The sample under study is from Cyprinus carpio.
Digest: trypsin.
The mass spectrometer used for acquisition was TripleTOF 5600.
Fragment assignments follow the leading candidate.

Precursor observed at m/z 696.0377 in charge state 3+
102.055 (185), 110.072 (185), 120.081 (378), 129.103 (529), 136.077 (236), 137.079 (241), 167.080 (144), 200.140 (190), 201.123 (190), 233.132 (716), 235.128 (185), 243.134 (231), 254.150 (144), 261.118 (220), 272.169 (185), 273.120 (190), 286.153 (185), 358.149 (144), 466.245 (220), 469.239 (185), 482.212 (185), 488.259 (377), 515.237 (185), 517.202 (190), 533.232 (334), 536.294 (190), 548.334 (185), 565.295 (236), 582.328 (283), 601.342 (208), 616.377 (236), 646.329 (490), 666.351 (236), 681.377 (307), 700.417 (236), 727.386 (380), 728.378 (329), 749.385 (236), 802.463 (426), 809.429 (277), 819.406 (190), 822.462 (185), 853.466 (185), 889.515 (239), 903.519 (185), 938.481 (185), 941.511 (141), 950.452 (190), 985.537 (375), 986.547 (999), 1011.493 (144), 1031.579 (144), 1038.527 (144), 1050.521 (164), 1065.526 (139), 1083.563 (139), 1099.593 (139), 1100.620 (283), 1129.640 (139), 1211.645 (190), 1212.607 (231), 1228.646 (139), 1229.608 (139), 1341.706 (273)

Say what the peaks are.
ion	m/z
imm(E)	102.055
imm(H)	110.072
imm(F)	120.081
y1-H2O	129.103
a2	233.132
internal SAN	273.120
b5-CH4SO	469.239
y4	488.259
b5-H2O	515.237
b5	533.232
y5	601.342
b6	646.329
y6	700.417
b7-H2O	727.386
b7-NH3	728.378
y9	985.537
b10-H2O	1083.563
y10	1099.593
y11	1228.646
y12	1341.706

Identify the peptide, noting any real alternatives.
{"M(ox)LSANLVLENPSTVLHGFK": "very strong"}

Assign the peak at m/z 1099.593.
The ion at m/z 1099.593 is y10, corresponding to the last 10 residues (NPSTVLHGFK), charge 1+.